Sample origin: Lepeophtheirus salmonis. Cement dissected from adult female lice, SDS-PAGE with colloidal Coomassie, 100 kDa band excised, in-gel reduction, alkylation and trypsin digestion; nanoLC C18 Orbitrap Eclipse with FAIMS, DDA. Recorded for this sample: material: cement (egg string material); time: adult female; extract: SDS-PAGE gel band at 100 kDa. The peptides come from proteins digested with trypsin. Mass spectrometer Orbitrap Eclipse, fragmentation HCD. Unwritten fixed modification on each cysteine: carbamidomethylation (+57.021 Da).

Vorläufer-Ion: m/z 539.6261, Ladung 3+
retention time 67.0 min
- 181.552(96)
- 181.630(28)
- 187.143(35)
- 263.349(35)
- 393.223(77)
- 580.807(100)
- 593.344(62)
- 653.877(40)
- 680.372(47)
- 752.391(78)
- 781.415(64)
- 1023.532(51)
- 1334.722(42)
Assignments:
y(3) +FAR: 393.22
y(5) +SL: 593.34
y(6) +S: 680.37
y(7) +T: 781.42
y(9) +EL: 1023.53
y(10)++ +H: 580.81
y(13)++ +TEL: 752.39
a(2): 187.14
Top hit: LTELHELTSSLFAR
Match confidence: 99%
Lower-ranked matches: none close
Mods: none; Elemental formula: C72H117N19O23; Calculated mass: 1615.8570 Da; Mass error: -0.3 ppm; Intensity explained: 68%; Neutral mass: 1615.856 Da